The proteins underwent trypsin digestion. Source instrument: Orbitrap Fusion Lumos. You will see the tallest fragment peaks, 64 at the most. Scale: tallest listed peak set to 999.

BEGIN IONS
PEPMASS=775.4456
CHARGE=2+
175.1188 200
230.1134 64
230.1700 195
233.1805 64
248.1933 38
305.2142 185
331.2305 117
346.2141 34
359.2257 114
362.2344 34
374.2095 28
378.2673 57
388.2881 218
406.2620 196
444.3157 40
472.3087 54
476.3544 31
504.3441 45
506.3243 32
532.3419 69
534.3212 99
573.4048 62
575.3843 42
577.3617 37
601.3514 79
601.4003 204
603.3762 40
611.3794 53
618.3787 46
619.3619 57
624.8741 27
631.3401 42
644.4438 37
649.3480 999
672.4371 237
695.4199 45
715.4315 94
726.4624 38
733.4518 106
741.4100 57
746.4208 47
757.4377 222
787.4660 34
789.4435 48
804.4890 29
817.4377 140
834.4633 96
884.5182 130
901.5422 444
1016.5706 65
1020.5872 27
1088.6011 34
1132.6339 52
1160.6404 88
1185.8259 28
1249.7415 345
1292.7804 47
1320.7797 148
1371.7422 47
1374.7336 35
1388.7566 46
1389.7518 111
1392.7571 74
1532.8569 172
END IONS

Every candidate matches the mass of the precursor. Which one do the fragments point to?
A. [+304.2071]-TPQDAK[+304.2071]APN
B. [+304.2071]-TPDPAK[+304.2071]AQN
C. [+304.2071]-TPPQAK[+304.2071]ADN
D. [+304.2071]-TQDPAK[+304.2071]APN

Option D, [+304.2071]-TQDPAK[+304.2071]APN. Count the b and y ions that match: 7 for A, 1 for B, 1 for C and 11 for D.

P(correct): 0.99
Marked peaks: 230.1134 [y2], 305.2142 [whole tag], 378.2673 [a1], 406.2620 [b1], 476.3544 [AK[+304.2071]-28 internal], 504.3441 [AK[+304.2071] internal], 506.3243 [a2], 534.3212 [b2], 575.3843 [AK[+304.2071]A internal], 601.4003 [PAK[+304.2071] internal], 631.3401 [b3-18], 649.3480 [b3], 672.4371 [PAK[+304.2071]A internal], 733.4518 [y4], 787.4660 [y5-17], 789.4435 [a5], 804.4890 [y5], 817.4377 [b5], 884.5182 [y6-17], 901.5422 [y6], 1016.5706 [y7], 1249.7415 [b6], 1292.7804 [a7], 1320.7797 [b7]